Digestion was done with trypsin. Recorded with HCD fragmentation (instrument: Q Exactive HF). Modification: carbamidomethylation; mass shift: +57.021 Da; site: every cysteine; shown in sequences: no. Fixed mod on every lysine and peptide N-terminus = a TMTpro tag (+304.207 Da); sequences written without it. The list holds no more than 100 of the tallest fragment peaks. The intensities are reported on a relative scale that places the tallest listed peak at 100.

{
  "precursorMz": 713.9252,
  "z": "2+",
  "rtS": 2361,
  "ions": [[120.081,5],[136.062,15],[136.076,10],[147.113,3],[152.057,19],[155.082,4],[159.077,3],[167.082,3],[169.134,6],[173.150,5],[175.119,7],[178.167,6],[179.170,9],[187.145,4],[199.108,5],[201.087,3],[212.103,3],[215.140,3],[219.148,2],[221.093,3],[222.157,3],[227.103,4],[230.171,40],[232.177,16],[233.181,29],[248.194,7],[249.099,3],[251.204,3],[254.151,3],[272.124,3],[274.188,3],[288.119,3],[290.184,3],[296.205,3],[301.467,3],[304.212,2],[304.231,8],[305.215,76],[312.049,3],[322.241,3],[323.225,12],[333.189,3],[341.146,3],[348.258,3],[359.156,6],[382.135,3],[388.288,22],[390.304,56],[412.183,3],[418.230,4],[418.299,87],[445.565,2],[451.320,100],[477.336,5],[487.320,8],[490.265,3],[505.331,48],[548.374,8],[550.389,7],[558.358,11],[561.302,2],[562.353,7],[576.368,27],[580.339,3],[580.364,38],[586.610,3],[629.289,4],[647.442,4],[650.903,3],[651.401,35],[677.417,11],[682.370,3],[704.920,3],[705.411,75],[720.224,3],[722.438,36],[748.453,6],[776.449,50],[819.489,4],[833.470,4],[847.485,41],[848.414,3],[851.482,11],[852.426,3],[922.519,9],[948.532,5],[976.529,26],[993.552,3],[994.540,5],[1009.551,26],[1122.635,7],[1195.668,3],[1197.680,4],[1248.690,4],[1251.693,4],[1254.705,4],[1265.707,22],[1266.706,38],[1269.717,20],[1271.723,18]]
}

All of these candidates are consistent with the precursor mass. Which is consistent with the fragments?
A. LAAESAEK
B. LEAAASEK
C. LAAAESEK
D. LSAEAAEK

(D)

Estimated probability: 0.99
Annotation: y1 at 451.320, y2 at 580.364, y3 at 651.401, y4 at 722.438, y5 at 851.482, y6 at 922.519, y7 at 1009.551, b1 at 418.299, b2 at 505.331, b3 at 576.368, b4 at 705.411, b5 at 776.449, b6 at 847.485, b7 at 976.529, y2-H2O at 562.353, y5-H2O at 833.470, b2-H2O at 487.320, b3-H2O at 558.358, a1 at 390.304, a2 at 477.336, a3 at 548.374, a4 at 677.417, a5 at 748.453, a6 at 819.489, a7 at 948.532, prec-H2O(2+) at 704.920, internal SA at 159.077, internal AE at 201.087, internal AEA at 272.124, internal SAE at 288.119, internal SAEA at 359.156, intact tag at 305.215